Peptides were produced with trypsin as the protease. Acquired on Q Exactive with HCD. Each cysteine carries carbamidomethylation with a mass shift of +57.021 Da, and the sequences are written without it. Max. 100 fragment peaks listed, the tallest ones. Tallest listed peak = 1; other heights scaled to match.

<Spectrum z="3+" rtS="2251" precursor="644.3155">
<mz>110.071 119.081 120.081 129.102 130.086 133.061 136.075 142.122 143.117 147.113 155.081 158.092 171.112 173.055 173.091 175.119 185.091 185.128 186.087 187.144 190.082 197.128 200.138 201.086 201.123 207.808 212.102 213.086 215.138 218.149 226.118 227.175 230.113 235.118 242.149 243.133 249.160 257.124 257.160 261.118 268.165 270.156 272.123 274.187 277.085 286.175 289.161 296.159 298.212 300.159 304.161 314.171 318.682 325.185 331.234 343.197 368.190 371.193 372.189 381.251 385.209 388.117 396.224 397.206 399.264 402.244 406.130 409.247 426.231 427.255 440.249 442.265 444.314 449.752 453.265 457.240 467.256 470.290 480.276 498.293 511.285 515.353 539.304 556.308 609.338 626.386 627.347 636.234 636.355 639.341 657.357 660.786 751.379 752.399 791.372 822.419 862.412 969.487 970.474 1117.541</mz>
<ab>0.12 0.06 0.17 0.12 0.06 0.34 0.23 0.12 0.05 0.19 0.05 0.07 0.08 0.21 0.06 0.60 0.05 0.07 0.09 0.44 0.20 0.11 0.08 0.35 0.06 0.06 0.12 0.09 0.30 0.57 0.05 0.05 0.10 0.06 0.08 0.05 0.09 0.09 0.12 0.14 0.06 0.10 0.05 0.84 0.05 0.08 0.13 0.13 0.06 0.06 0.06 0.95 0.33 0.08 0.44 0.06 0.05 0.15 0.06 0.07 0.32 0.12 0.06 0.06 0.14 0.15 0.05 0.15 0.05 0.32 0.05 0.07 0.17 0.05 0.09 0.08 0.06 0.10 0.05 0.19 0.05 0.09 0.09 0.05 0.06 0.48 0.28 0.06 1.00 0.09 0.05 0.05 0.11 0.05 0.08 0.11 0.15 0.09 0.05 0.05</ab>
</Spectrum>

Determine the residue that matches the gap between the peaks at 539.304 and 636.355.
A gap of 97.051 fits proline (P), residue mass 97.053.

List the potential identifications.
- LTQTLEEM(ox)FADPHINR (prob. 99%)

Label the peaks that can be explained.
y5 at 636.355 | y1 at 175.119 | a2 at 187.144 | y5^2 at 318.682 | b2 at 215.138 | imm(F) at 120.081 | y3 at 402.244 | y2 at 289.161 | imm(H) at 110.071 | internal-EEM(ox)-H2O at 388.117 | y6 at 751.379 | y7 at 822.419 | b2-H2O at 197.128 | y4^2 at 270.156 | y8 at 969.487 | y4 at 539.304 | b3-H2O at 325.185 | y1-NH3 at 158.092 | b3 at 343.197 | internal-EEM(ox) at 406.130 | b4-H2O at 426.231

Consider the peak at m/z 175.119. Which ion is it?
You are looking at y1 at m/z 175.119, which corresponds to the last residue (R), charge 1+.

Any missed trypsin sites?
No missed sites.

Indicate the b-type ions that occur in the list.
b2 and b3.

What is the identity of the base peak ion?
m/z: 636.355 | Ion: y5 | Description: the last 5 residues (PHINR), charge 1+